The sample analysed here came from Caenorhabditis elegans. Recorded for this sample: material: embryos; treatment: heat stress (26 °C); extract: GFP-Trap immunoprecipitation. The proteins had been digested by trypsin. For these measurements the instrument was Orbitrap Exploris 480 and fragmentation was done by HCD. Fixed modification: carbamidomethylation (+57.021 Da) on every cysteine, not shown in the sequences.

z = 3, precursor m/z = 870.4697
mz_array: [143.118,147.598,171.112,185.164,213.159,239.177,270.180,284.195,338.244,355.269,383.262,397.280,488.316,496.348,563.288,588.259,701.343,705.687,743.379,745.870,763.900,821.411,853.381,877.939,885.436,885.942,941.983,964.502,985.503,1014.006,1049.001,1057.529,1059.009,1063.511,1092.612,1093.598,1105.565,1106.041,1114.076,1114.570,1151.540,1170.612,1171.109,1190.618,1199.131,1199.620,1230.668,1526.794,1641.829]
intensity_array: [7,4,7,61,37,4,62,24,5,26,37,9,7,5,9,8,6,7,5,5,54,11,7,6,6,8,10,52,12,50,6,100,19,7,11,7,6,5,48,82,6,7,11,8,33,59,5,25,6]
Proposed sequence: VIGLLSGSLQDPEAHKPSYESLIR
Chance of being right: 99%
Modified residues: none
Elemental formula: C116H189N31O37
Monoisotopic mass: 2608.3861 Da
Precursor error: +0.5 ppm
Protein match: Proteasome component Ecm29 N-terminal domain-containing protein (ecps-1, Q18983)
Position in protein: 827-850
Protein's organism: Caenorhabditis elegans
Order taken from the database: V1-I2, P12-H15, P17-E20, S21-R24
Labelled peaks: internal IG-CO (143.118), internal IG (171.112), a2 (185.164), b2 (213.159), b3 (270.180), internal IGL (284.195), a4 (355.269), b4 (383.262), internal IGLL (397.280), y4 (488.316), b5 (496.348), y13++ (763.900), y14++ (821.411), y15++ (885.436), y15++ isotope (885.942), y16++ (941.983), y8 (964.502), y17++ (985.503), y18++ (1014.006), y19-NH3++ (1049.001), y19++ (1057.529), y9 (1092.612), y20-NH3++ (1105.565), y20++ (1114.076), y20++ isotope (1114.570), y21++ (1170.612), y21++ isotope (1171.109), y22-NH3++ (1190.618), y22++ (1199.131), y13 (1526.794), y14 (1641.829)